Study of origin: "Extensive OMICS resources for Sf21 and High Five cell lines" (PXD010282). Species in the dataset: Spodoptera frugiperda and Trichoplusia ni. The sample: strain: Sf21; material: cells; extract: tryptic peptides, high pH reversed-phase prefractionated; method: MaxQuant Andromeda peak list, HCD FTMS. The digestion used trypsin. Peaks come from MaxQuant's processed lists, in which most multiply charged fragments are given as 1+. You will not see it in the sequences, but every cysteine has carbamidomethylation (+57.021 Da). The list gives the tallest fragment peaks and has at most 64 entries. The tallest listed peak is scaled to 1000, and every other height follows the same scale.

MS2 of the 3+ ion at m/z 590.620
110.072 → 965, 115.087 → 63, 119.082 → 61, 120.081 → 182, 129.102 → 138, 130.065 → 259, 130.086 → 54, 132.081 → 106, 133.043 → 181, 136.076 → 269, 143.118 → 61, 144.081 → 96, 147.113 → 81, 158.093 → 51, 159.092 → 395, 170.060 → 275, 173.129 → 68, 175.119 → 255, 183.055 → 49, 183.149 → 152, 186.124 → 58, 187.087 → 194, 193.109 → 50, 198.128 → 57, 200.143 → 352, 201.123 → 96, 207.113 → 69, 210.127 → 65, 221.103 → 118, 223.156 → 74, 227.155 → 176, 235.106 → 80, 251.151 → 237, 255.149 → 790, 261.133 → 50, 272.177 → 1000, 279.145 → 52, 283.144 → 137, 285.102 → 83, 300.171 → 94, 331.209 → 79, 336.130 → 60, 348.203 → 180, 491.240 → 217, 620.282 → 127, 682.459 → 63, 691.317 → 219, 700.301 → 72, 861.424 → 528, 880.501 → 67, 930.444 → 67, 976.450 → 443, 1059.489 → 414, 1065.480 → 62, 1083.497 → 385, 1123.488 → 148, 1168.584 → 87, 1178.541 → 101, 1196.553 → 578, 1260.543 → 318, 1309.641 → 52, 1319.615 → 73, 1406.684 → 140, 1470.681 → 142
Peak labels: y1 175.119, y3 331.209, y4 491.240, y5 620.282, y6 691.317, y8 861.424, y9 976.450, y10 1123.488, y11 1260.543, y13 1470.681, b2 300.171, y1-NH3 158.093, y10-CH4SO 1059.489, y11-CH4SO 1196.553, y13-CH4SO 1406.684, a2 272.177, int. LH-CO 223.156, int. LH 251.151, int. HM[Oxidation] 285.102, int. PLH 348.203, imm. H 110.072, imm. C(cam) 133.043, imm. W 159.092
Shortlist:
1) WLPLHM[Oxidation]N[Deamidated]GLAECGVR: very high, 99%
PTMs: oxidation on M6 and deamidation on N7
Formula: C77H120N22O22S2
Calculated monoisotopic mass: 1768.8389 Da
Matched intensity: 56%
Bonds covered: 10 of 14